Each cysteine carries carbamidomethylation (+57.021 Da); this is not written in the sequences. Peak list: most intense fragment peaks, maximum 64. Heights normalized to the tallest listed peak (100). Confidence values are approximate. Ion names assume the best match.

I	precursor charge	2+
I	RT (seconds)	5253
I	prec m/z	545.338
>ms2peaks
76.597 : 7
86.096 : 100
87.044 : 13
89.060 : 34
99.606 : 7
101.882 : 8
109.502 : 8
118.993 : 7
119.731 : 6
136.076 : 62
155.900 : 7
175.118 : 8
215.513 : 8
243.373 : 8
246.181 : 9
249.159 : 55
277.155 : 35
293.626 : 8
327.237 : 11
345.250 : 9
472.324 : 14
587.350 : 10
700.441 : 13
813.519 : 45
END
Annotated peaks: 175.12 y1 +R, 472.32 y4 +LIA, 587.35 y5 +D, 700.44 y6 +I, 813.52 y7 +L, 277.16 b2 +YL, 249.16 a2, 86.10 imm L/I, 136.08 imm Y
Peptide: YLLIDLIAR
Estimated confidence: confident, 99%
Could also be: none
Molecular formula: C52H88N12O13
Share of listed intensity explained: 69%
Backbone bonds with an ion: 5 of 8
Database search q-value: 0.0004
Protein's organism: Helicobacter pylori
Neutral mass: 1088.661 Da

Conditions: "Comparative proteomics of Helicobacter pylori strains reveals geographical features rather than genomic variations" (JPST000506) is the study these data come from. Peptides were produced with trypsin as the protease.